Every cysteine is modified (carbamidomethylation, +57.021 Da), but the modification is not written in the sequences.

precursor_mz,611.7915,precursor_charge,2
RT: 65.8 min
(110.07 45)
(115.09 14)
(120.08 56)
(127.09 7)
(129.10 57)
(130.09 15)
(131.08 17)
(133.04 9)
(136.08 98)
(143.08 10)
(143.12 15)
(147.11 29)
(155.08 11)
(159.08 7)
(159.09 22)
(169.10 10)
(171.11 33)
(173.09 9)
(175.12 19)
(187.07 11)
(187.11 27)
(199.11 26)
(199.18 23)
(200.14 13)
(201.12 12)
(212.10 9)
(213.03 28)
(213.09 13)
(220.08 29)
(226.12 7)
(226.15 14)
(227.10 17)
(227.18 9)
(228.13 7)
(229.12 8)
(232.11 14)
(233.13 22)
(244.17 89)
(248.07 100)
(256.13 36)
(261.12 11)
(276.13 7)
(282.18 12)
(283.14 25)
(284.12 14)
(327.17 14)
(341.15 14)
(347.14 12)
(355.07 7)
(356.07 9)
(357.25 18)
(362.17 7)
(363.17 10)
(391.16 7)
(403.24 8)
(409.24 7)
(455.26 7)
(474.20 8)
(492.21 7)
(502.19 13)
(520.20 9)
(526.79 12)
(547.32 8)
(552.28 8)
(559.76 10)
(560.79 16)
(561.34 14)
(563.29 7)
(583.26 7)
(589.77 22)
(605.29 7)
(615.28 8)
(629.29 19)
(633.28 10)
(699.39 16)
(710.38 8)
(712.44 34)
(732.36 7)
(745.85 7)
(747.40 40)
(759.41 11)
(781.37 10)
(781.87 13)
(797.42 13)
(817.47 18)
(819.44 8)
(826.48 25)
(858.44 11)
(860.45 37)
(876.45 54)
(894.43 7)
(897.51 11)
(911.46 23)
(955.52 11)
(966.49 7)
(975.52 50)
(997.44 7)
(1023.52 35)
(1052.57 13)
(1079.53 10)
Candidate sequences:
* SCVEGEGFLPK, 0.99
Monoisotopic mass: 1221.5700 Da | Matched intensity: 32% | Cleavages seen: 7 of 10 | From protein: Solute carrier family 38 member 3 (SLC38A3, A0AAA9SJW7) | Position in protein: 80-90 | Protein's organism: Bos taurus | Measured neutral mass: 1221.568 Da | Residues whose order the peaks leave open: S1-C2, G5-E6, G7-F8
Peak identities: 147.11 y1, 244.17 y2, 357.25 y3, 561.34 y5, 747.40 y7, 876.45 y8, 975.52 y9, 248.07 b2, 347.14 b3, 129.10 y1-H2O, 130.09 y1-NH3, 226.15 y2-H2O, 858.44 y8-H2O, 220.08 a2, 391.16 int(GEGF), 120.08 F immonium, 133.04 C(cam) immonium
Further peaks fit a co-eluting peptide: YFNSYTLTGR [z=2] - 175.12 y1, 547.32 y5, 710.38 y6, 797.42 y7, 911.46 y8

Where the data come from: Species sampled: Bos taurus. The sample: material: rod outer segment membranes. The proteins were cleaved with trypsin. Acquired on Orbitrap Exploris 480 with HCD.